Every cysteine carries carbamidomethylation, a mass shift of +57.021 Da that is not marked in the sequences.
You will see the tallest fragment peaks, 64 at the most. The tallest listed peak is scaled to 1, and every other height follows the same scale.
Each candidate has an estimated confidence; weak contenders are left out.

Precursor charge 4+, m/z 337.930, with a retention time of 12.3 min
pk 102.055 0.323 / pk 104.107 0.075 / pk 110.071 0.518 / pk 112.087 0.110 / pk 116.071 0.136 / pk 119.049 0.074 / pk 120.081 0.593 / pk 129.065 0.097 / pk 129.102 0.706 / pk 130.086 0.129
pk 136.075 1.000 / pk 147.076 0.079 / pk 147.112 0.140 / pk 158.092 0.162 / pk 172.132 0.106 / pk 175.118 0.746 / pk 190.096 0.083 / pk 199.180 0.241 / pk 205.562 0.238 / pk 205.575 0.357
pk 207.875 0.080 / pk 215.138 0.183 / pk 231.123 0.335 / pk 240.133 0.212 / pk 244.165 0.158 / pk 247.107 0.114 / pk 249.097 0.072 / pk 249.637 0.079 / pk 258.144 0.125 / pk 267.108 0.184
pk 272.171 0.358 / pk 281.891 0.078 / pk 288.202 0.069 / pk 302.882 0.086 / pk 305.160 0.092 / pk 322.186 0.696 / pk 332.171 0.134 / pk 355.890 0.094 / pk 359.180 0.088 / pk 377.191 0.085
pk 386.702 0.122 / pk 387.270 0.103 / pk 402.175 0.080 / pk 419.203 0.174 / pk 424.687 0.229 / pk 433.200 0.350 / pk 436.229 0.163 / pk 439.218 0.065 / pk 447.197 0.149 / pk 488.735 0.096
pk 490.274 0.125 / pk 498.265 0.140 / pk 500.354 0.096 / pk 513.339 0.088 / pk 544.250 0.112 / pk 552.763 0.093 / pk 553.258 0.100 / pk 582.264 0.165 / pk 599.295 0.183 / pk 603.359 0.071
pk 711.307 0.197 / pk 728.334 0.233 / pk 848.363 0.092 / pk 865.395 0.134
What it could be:
- LLEKHEYNFR - secure, 99%
PTMs: none | Matched intensity: 58% | Cleavages seen: 6 of 9
Peak identities: 102.055 (imm(E)), 110.071 (imm(H)), 112.087 (imm(R-NH3)), 120.081 (imm(F)), 136.075 (imm(Y)), 158.092 (y1-NH3), 175.118 (y1), 199.180 (a2), 240.133 (internal EK-H2O), 249.097 (internal HE-H2O), 258.144 (internal EK), 267.108 (internal HE), 305.160 (b7^3+), 322.186 (y2), 419.203 (y3-NH3), 424.687 (y6-NH3^2+), 433.200 (y6^2+), 436.229 (y3), 488.735 (y7-NH3^2+), 552.763 (y8-H2O^2+), 553.258 (y8-NH3^2+), 582.264 (y4-NH3), 599.295 (y4), 603.359 (b5-H2O), 711.307 (y5-NH3), 728.334 (y5), 848.363 (y6-NH3), 865.395 (y6)

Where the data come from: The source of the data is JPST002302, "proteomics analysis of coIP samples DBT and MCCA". The sample was prepared from Mus musculus. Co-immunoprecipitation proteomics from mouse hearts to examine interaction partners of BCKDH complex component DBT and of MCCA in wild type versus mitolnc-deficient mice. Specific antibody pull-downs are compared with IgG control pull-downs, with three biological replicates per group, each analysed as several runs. Sample conditions: genotype: wild type; treatment: IgG control pull-down. Protein digestion was performed with trypsin. Peptides were fragmented with HCD and the spectra were recorded on Q Exactive.